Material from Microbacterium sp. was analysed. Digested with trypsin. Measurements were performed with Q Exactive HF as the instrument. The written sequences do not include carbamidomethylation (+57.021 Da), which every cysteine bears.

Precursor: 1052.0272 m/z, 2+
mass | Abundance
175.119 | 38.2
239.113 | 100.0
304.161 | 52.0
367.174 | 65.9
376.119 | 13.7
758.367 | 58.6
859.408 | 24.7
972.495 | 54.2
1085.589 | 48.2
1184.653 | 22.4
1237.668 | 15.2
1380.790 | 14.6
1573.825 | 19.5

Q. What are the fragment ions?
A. y1 175.119 | b2 239.113 | y2 304.161 | b3 367.174 | y6 758.367 | y7 859.408 | y8 972.495 | y9 1085.589 | y10 1184.653 | y13 1573.825

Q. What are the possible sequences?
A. {"THQYELM(ox)VILTPEIDER": "99%"}